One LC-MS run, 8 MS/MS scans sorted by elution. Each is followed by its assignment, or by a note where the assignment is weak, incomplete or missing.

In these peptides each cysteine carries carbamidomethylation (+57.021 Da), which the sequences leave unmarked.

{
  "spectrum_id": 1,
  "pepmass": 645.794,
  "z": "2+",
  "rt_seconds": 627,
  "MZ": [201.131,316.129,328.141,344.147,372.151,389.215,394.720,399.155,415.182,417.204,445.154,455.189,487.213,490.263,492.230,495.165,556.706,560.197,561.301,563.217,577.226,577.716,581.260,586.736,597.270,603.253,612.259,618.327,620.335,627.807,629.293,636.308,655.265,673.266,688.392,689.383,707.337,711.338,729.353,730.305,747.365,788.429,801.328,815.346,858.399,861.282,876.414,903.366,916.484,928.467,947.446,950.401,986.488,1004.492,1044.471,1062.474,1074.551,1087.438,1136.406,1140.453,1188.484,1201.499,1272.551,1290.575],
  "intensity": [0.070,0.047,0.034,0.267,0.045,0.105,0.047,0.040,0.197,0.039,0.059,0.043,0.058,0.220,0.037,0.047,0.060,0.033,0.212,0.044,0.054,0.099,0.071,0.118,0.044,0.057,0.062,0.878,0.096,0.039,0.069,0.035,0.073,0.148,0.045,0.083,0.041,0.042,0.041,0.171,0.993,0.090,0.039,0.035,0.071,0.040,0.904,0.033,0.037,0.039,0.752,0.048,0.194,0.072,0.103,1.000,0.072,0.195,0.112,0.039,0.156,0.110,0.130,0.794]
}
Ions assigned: 1062.474 y11 | 747.365 y8 | 876.414 y9 | 618.327 y7 | 947.446 y10 | 344.147 b3 | 490.263 y5 | 561.301 y6 | 415.182 b4 | 673.266 b6 | 389.215 y4 | 1044.471 y11-H2O | 655.265 b6-H2O | 858.399 y9-H2O | 729.353 y8-H2O | 801.328 b8
Sequence: DLDAEEGATGANK
Estimated probability: 99%
Matched intensity: 60%; Cleavages seen: 8 of 12; Measured neutral mass: 1289.573 Da

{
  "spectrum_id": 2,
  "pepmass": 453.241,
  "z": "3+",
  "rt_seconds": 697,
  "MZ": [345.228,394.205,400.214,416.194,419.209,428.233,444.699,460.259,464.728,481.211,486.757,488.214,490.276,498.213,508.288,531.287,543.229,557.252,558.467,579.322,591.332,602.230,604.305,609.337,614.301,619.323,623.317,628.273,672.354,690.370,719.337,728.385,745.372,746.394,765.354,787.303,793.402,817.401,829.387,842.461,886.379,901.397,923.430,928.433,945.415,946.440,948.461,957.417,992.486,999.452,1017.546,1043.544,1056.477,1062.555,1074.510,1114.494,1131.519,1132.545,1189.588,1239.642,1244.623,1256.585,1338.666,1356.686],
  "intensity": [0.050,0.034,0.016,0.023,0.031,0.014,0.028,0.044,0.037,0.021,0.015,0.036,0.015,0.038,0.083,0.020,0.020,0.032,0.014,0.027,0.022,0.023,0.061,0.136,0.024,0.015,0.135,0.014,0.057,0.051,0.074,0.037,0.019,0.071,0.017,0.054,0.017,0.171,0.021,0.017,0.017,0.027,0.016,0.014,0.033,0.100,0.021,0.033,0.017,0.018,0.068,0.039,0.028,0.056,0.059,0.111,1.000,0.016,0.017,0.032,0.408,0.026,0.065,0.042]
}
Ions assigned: 609.337 y5 | 508.288 y4 | 746.394 y6 | 1356.686 precursor | 1043.544 y9-H2O | 498.213 b5 | 728.385 y6-H2O | 531.287 y9^2 | 619.323 y11-H2O^2 | 490.276 y4-H2O | 486.757 y8-H2O^2
Sequence: TGHAMLHTLYGR at M+1
Estimated probability: 75%
Not ruled out: something unlisted (confidence 25%)
Measured neutral mass: 1356.701 Da (M+1 peak)

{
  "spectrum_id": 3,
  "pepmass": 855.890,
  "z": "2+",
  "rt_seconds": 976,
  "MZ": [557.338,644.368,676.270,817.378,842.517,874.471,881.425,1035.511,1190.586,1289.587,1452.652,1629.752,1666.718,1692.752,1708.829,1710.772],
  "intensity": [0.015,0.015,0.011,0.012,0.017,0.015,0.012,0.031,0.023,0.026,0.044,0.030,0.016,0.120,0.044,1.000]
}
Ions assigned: 1452.652 y13 | 1289.587 y12 | 644.368 y6 | 557.338 y5
Sequence: EEYDN[Deamidated]GETQSPLEAK
Estimated probability: 65%
Not ruled out: something unlisted (confidence 35%)
Measured neutral mass: 1709.765 Da

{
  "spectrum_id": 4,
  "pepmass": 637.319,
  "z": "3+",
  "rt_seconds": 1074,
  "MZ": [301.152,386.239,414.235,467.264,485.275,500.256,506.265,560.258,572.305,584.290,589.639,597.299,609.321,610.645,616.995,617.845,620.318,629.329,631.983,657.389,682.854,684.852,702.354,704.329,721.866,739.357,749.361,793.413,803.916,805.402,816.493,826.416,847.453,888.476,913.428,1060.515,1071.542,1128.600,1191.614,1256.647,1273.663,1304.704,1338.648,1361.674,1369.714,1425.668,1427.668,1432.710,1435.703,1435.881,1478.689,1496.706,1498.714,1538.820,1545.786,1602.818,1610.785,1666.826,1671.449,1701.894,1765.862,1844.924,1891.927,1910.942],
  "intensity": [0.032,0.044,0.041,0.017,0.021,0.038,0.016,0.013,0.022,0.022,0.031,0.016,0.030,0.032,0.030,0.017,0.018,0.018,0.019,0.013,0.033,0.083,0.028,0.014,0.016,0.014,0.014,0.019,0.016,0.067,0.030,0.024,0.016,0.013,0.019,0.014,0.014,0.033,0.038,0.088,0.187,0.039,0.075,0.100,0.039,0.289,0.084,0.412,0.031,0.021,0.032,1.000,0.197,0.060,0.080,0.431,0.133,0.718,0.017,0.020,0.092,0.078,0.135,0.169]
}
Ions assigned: 1496.706 y13 | 1666.826 y15 | 1602.818 y15-CH4SO | 1432.710 y13-CH4SO | 1425.668 y12 | 1361.674 y12-CH4SO | 1765.862 y16 | 1545.786 y14-CH4SO | 1338.648 y11 | 805.402 y14^2 | 386.239 a5 | 414.235 b5 | 1191.614 y10 | 301.152 b4 | 1478.689 y13-H2O | 572.305 b7 | 485.275 b6 | 1701.894 y16-CH4SO | 467.264 b6-H2O | 704.329 y12-H2O^2
Sequence: SGVGIASM[Oxidation]GVM[Dioxidation]RPELAMR
Estimated probability: 20%
Not ruled out: SGVGIASM[Oxidation]GVMRPELAM[Dioxidation]R (confidence 10%); SGVGIASMGVM[Oxidation]RPELAM[Dioxidation]R (confidence 5%); something unlisted (confidence 65%)
Same sequence; the site is what is uncertain.
Measured neutral mass: 1908.935 Da

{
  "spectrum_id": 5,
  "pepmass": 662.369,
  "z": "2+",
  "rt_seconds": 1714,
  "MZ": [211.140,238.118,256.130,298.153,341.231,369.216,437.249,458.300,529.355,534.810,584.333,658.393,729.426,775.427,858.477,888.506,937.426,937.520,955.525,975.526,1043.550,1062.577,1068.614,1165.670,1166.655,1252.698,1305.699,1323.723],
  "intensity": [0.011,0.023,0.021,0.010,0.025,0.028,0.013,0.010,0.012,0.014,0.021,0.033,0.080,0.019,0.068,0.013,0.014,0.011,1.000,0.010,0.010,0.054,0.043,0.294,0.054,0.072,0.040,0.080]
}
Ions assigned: 955.525 y9 | 1165.670 y11 | 729.426 y7 | 1252.698 y12 | 858.477 y8 | 1068.614 y10 | 658.393 y6 | 369.216 b4 | 238.118 b3-H2O | 256.130 b3 | 534.810 y10^2 | 529.355 y5 | 937.520 y9-H2O
Sequence: ASPLPEAEAGILR
Estimated probability: 99%
Matched intensity: 82%; Cleavages seen: 8 of 12; Measured neutral mass: 1322.723 Da

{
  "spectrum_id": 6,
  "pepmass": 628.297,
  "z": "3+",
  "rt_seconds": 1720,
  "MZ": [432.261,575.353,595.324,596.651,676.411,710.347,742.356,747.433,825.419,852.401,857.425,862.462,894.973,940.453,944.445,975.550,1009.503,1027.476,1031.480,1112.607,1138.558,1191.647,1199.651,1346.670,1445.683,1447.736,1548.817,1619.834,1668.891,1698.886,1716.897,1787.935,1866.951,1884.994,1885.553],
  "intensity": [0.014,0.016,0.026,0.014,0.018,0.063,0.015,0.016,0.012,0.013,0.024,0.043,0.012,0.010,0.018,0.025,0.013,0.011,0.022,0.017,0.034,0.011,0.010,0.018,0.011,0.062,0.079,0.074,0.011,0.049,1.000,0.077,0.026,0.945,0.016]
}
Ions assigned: 710.347 y6 | 595.324 y5 | 857.425 y7 | 1031.480 y9 | 944.445 y8 | 432.261 y4 | 852.401 b8
Sequence: GFDHQGPLSSFDYASVR
Estimated probability: 90%
Matched intensity: 6%; Cleavages seen: 6 of 16; Measured neutral mass: 1881.869 Da

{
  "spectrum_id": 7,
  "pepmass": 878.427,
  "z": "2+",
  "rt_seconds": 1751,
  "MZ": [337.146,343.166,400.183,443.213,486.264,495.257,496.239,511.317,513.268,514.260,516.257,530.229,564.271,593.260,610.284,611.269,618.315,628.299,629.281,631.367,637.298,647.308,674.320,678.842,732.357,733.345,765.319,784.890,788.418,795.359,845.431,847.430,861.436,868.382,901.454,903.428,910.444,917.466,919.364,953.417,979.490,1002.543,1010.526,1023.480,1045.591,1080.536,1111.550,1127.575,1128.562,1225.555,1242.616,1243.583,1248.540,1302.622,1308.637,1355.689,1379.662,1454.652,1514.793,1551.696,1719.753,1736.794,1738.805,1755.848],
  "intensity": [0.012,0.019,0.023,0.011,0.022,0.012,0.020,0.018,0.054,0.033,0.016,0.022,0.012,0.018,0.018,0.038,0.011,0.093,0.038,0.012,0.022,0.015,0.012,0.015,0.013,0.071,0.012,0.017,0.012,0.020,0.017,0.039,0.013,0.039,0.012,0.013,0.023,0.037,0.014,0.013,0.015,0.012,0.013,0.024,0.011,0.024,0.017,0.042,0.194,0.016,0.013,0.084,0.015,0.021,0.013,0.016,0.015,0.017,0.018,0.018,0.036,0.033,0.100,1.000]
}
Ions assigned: 1755.848 precursor | 1128.562 y10 | 628.299 b6 | 1243.583 y11 | 733.345 y6 | 513.268 b5 | 611.269 b6-NH3 | 917.466 y8 | 910.444 b9 | 400.183 b4 | 486.264 y4-H2O | 496.239 b5-NH3 | 343.166 internal NLD | 610.284 b6-H2O | 1111.550 y10-NH3 | 516.257 y9^2 | 678.842 y12^2 | 495.257 b5-H2O | 618.315 y5
Sequence: EGVNLDPNAIN[Deamidated]NDIEK
Estimated probability: 90%
Matched intensity: 65%; Cleavages seen: 8 of 15; Measured neutral mass: 1754.839 Da

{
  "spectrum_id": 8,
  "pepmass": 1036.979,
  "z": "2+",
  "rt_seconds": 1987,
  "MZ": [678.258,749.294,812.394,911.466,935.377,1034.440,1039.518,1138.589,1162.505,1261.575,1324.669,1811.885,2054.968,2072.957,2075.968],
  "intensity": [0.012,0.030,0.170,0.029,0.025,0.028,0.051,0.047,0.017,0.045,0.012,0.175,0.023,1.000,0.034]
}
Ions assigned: 2072.957 precursor | 1811.885 y17 | 812.394 y8 | 1039.518 y10 | 1138.589 y11 | 1261.575 b11 | 749.294 b7 | 911.466 y9 | 1034.440 b9 | 935.377 b8 | 1162.505 b10 | 1324.669 y12 | 678.258 b6
Sequence: TCPFGDAWVQVPTATNTAH
Estimated probability: 90%
Matched intensity: 97%; Cleavages seen: 7 of 18; Measured neutral mass: 2071.943 Da

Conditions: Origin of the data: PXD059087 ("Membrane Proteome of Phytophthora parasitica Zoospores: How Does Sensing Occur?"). The origin of the sample is Phytophthora nicotianae. Digestion enzyme: trypsin. Spectra from timsTOF Pro.